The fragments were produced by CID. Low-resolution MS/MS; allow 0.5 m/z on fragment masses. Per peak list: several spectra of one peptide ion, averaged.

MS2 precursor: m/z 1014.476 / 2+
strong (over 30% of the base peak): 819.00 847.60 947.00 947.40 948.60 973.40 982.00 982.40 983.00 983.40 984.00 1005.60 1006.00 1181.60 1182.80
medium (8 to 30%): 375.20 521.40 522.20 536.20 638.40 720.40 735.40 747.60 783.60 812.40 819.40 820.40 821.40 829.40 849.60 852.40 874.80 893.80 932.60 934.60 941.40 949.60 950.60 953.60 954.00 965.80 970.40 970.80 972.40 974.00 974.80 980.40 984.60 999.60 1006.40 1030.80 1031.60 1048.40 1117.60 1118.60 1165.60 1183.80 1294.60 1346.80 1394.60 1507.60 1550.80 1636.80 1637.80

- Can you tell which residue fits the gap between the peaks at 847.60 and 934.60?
  The spacing of 87.00 matches serine (S), whose residue mass is 87.03.

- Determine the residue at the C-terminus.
  The residue is lysine (K).

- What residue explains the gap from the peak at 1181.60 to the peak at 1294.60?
  The distance between the peaks is 113.00, which fits the residue mass of leucine or isoleucine (L/I), 113.08.

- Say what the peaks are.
    521.40 y4+
  735.40 y6+ +VD
  947.40 y8+ +PD
  1181.60 y10+ +SM[Oxidation]
  1294.60 y11+ +I
  1636.80 y15+
  819.00 y15++
  536.20 b5+
  847.60 b8+ +PTI
  934.60 b9+ +S
  1507.60 b14+
  829.40 b8-H2O+
  1005.60 prec-H2O++
  948.60 y8+ M+1

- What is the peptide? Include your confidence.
    M[Oxidation]PFSGPTISM[Oxidation]PDVDFNLK (very high, 99%)

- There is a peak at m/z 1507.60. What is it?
  At m/z 1507.60 the ion is b14+, which denotes the first 14 residues (MPFSGPTISMPDVD), charge 1+.